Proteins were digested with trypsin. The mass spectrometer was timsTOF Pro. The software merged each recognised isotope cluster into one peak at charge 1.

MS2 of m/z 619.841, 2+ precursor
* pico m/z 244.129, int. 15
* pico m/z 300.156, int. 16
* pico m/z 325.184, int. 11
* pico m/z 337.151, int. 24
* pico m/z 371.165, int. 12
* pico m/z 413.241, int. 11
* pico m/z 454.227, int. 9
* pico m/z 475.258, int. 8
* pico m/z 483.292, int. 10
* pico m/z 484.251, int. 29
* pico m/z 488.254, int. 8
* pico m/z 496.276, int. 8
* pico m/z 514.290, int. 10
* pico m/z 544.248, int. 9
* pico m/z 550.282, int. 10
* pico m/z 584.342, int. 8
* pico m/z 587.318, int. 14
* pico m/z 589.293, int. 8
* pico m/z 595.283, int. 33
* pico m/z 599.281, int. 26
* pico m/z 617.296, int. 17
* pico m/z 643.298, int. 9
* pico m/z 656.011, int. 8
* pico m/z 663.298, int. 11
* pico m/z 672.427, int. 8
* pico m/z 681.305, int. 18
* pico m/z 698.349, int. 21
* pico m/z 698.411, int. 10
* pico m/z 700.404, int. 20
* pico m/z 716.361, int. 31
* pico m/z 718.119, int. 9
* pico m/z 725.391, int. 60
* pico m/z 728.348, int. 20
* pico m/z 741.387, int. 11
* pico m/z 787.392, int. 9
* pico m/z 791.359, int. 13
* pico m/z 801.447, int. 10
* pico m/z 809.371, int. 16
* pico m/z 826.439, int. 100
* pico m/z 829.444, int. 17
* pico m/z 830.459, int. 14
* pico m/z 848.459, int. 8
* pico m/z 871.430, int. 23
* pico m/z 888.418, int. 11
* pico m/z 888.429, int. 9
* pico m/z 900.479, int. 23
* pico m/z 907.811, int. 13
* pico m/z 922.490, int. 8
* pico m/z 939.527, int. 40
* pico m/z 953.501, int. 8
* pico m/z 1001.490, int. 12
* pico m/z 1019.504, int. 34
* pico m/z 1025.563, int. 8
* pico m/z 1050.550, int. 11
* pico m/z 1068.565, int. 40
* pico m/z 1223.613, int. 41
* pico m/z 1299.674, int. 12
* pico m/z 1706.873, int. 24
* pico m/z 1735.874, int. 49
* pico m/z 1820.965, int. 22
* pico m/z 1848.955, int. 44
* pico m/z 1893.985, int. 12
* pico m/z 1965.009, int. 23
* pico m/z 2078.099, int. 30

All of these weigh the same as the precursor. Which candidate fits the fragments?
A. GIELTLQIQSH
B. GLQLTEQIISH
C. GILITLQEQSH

Answer: A
Count the b and y ions that match: 9 for A, 1 for B and 2 for C.

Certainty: 0.99
Fragment ions:
y3	371.165
y4	484.251
y6	725.391
y7	826.439
y8	939.527
y9	1068.565
b3	300.156
b4	413.241
b5	514.290
y5-17	595.283
y8-17	922.490
y9-18	1050.550
b5-18	496.276
internal-LQIQ	483.292